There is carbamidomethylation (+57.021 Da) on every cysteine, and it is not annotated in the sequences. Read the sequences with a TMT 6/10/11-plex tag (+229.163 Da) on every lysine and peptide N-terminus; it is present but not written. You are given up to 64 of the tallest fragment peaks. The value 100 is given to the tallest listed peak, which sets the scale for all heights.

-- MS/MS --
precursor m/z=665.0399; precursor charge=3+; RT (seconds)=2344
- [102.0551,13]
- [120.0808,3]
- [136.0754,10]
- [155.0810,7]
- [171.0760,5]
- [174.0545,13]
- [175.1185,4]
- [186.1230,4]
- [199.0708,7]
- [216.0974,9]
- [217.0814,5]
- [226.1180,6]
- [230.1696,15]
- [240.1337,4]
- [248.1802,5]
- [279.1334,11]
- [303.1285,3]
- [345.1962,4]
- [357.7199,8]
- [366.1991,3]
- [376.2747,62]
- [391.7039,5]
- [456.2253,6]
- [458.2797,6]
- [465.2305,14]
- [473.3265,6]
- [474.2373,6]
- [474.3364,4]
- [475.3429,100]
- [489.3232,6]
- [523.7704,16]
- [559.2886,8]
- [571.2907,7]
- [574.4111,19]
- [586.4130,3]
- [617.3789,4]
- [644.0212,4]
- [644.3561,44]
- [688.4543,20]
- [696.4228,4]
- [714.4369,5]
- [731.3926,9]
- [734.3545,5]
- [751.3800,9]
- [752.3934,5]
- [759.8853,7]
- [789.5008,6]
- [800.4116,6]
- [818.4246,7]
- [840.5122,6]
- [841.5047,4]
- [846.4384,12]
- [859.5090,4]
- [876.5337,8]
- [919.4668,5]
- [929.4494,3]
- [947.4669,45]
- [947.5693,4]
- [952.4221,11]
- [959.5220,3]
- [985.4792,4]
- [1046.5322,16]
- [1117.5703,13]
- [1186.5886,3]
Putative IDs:
* VEWSSEVASTNVVK (confidence 99%)
Formula: C83[13C]8H147N19[15N]2O28 | Explained intensity: 63% | Bonds covered: 12 of 13 | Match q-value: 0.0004 | Protein: Glycine betaine ABC transporter substrate-binding protein (DQK91_03140, A0A6P1ZJF1) | Organism: Oceanidesulfovibrio marinus | Neutral mass: 1992.098 Da | Cleavage: one end was not made by the enzyme
Annotation:
immonium E	102.0551
internal SE-H2O	199.0708
internal TN	216.0974
internal SE	217.0814
cleaved tag	230.1696
internal STN	303.1285
y1	376.2747
b2	458.2797
y2	475.3429
y3	574.4111
b3	644.3561
y4	688.4543
b4	731.3926
y5	789.5008
b5-H2O	800.4116
b5	818.4246
y6-NH3	859.5090
y6	876.5337
a6	919.4668
b6-H2O	929.4494
b6	947.4669
y7	947.5693
b7	1046.5322
b8	1117.5703
b9-H2O	1186.5886

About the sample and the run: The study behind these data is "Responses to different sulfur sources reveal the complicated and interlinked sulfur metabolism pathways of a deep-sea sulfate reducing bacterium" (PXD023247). Species of origin: Oceanidesulfovibrio marinus. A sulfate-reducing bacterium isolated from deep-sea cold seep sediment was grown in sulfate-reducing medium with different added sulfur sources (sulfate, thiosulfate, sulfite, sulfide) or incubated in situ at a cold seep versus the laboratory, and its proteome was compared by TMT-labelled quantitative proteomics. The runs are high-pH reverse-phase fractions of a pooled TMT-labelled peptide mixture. Sample details: run type: fraction series; strain: CS1; material: cells. The peptides result from digestion with trypsin. Note that the data were acquired on Q Exactive Plus with HCD fragmentation.